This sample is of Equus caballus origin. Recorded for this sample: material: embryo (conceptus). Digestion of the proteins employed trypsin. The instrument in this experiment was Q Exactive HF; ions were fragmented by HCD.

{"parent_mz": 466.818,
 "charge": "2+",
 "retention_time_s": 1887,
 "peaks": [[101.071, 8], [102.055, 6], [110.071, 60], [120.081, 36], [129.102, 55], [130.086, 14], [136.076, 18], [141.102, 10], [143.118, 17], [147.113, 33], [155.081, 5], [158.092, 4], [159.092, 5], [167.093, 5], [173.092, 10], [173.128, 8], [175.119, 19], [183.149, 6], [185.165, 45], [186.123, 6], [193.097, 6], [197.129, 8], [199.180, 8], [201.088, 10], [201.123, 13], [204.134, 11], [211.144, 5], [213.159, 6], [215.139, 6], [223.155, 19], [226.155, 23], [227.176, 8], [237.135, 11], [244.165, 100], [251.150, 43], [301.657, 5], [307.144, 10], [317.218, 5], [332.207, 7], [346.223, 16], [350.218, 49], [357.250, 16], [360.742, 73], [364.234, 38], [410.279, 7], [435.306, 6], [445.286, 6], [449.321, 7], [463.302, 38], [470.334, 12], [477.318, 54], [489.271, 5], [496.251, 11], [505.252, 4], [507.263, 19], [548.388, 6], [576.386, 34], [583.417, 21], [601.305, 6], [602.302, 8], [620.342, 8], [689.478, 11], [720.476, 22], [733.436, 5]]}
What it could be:
- LVHLILPK (99%)
Monoisotopic mass: 931.6219 Da | Bond coverage: 7 of 7 | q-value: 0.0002 | Residues whose order the peaks leave open: none
Labelled peaks: [(110.07, "Imm-H"), (129.10, "y1-H2O"), (130.09, "y1-NH3"), (147.11, "y1"), (183.15, "int. LP-CO"), (185.17, "a2"), (199.18, "int. LI-CO"), (211.14, "int. LP"), (213.16, "b2"), (223.16, "int. HL-CO"), (226.16, "y2-H2O"), (227.18, "int. LI"), (237.14, "int. VH"), (244.17, "y2"), (251.15, "int. HL"), (332.21, "b3-H2O"), (350.22, "b3"), (357.25, "y3"), (360.74, "y6++"), (364.23, "int. HLI"), (410.28, "y7++"), (435.31, "a4"), (463.30, "b4"), (470.33, "y4"), (477.32, "int. HLIL"), (548.39, "a5"), (576.39, "b5"), (583.42, "y5"), (720.48, "y6")]